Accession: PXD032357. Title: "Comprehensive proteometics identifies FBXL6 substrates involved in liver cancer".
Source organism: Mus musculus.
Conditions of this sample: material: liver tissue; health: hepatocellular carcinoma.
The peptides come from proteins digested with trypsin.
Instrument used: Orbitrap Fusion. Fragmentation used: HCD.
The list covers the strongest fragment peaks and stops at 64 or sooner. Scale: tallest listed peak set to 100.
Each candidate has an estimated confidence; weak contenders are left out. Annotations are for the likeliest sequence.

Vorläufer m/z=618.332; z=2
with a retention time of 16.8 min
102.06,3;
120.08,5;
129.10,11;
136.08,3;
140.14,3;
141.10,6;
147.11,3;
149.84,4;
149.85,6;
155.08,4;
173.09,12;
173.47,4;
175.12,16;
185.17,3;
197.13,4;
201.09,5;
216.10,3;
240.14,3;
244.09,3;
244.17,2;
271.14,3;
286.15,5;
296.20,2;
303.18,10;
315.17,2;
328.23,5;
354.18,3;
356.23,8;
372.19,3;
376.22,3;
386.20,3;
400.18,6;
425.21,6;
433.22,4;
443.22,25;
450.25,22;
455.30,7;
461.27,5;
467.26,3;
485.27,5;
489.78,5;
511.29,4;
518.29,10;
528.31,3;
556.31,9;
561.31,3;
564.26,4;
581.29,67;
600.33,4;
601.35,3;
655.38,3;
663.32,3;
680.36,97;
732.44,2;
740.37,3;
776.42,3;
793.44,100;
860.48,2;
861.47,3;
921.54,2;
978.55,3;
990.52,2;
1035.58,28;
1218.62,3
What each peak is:
102.06: Imm-E
120.08: Imm-F
173.09: a2+
175.12: y1+
201.09: b2+
286.15: y2-NH3+
303.18: y2+
328.23: int(K[+114.0429]L-CO)
354.18: int(EK[+114.0429]-H2O)
356.23: int(K[+114.0429]L)
372.19: int(EK[+114.0429])
425.21: b3-H2O+
433.22: y3-NH3+
443.22: b3+
450.25: y3+
455.30: int(K[+114.0429]LV)
467.26: int(EK[+114.0429]L-H2O)
485.27: int(EK[+114.0429]L)
518.29: y7++
528.31: a4+
556.31: b4+
564.26: y4-NH3+
581.29: y4+
655.38: b5+
663.32: y5-NH3+
680.36: y5+
776.42: y6-NH3+
793.44: y6+
1035.58: y7+
Possible sequences:
  AEK[+114.0429]LVMFQR: almost certain, 99%
Formula: C54H90N16O15S
Monoisotopic mass: 1234.6492 Da
Intensity explained: 79%
Bond coverage: 7 of 8
Precursor neutral mass: 1234.649 Da